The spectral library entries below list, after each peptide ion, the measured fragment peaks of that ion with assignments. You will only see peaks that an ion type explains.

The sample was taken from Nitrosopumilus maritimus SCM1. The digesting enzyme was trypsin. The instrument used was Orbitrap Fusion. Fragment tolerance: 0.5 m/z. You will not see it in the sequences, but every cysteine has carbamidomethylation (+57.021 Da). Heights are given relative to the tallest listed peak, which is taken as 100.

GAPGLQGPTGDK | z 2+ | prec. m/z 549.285
129.08	4	b2
147.10	4	y1
283.18	3	b4
368.24	4	a5
396.28	8	b5
397.27	2	b5 M+1
485.29	100	y10^2
517.31	4	y5
518.25	1	y5 M+1
574.33	18	y6
575.35	4	y6 M+1
684.36	2	y7-H2O
685.36	9	y7-NH3
686.35	2	y7-NH3 M+1
702.39	10	y7
703.35	3	y7 M+1
815.48	8	y8
816.47	4	y8 M+1
872.50	18	y9
873.50	9	y9 M+1
969.52	6	y10
970.58	3	y10 M+1
Estimated probability: 99%

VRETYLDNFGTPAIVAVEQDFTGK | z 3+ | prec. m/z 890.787
204.13	16	y2
452.41	22	y4
567.33	19	y5
648.93	13	b11^2
649.36	18	b5
687.89	12	y13^2
695.39	19	y6
723.91	19	b13-H2O^2
762.47	20	b6
824.47	56	y7
877.44	23	b7
885.19	19	p-H2O^3
923.47	69	y8
924.53	23	y8 M+1
991.56	41	b8
994.55	100	y9
995.49	27	y9 M+1
1093.57	83	y10
1094.62	32	y10 M+1
1138.54	16	b9
1195.65	21	b10
1268.68	13	a11
1277.80	16	y12
1278.76	22	b11-H2O
1296.68	95	b11
1297.58	47	b11 M+1
1374.82	72	y13
1375.70	41	y13 M+1
1464.79	15	b13
1465.71	17	b13 M+1
Estimated probability: 99%

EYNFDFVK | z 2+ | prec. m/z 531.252
120.04	37	F immonium
129.11	24	y1-H2O
130.08	52	y1-NH3
136.11	61	Y immonium
147.07	88	y1
228.16	19	y2-H2O
246.17	35	y2
265.17	81	a2
275.19	44	b2-H2O
293.18	15	b2
389.18	58	b3-H2O
393.32	50	y3
491.25	13	y4-NH3
508.32	86	y4
509.36	25	y4 M+1
655.37	100	y5
656.32	28	y5 M+1
752.44	39	y6-NH3
753.41	16	y6-NH3 M+1
769.44	97	y6
770.42	51	y6 M+1
932.49	12	y7
Estimated probability: 99%

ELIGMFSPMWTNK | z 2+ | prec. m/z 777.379
129.08	26	y1-H2O
147.12	28	y1
159.10	25	W immonium
215.17	87	a2
243.16	100	b2
261.19	36	y2
338.18	30	b3-H2O
362.25	26	y3
395.27	30	b4-H2O
413.25	19	b4
516.36	25	a5
548.28	32	y4
549.28	16	y4 M+1
691.39	22	b6
759.39	17	y6-NH3
863.50	66	y7
864.37	22	y7 M+1
1010.48	64	y8
1011.55	39	y8 M+1
1141.55	17	y9
1198.52	98	y10
1199.65	51	y10 M+1
1311.69	20	y11
1312.65	19	y11 M+1
Estimated probability: 99%